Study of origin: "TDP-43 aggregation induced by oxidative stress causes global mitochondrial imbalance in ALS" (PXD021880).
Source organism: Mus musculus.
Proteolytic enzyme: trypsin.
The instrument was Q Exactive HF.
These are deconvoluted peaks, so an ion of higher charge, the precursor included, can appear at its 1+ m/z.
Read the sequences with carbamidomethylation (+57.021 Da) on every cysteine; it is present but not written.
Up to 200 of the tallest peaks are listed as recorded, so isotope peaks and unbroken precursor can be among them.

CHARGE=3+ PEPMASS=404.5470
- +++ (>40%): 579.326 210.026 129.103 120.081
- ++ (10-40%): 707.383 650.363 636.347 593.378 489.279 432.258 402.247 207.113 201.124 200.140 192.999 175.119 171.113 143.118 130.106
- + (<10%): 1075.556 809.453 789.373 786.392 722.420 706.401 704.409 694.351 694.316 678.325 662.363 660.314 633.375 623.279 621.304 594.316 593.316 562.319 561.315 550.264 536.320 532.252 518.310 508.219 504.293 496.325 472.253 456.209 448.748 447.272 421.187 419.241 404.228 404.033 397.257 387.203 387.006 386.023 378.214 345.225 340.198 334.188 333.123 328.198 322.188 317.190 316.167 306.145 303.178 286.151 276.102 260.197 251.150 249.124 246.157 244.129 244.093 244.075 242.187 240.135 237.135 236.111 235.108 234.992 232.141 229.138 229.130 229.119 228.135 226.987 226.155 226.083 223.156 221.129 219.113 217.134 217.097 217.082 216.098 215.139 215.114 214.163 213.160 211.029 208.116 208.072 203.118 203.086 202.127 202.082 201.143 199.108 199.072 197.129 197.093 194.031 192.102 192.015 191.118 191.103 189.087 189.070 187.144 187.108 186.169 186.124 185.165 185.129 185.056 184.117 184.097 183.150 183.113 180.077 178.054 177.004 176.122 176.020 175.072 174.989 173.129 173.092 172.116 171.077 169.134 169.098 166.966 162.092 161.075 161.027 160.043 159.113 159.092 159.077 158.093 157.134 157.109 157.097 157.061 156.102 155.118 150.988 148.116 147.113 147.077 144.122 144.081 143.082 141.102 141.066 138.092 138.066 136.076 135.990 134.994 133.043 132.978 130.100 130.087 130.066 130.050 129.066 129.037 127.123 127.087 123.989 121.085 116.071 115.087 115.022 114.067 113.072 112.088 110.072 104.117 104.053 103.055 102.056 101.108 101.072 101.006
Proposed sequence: DLSSSEPVHIK - 0.90
Modifications: none
Elemental formula: C52H86N14O19
Monoisotopic mass: 1210.6194 Da
Share of listed intensity explained: 21%
Backbone bonds with an ion: 9 of 10
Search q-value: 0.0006
Protein match: Nucleolar complex protein 3 homolog (Noc3l, Q8VI84)
Taxon: Mus musculus
Observed mass: 1210.619 Da
Matched peaks:
101.108,Imm-K
102.056,Imm-E
110.072,Imm-H
129.103,y1-H2O
130.087,y1-NH3
147.113,y1
148.116,y1 13C
201.124,a2
202.127,a2 13C
229.119,b2
242.187,y2-H2O
260.197,y2
397.257,y3
448.748,y8 2+
496.325,y4
593.378,y5
704.409,y6-H2O
722.420,y6
809.453,y7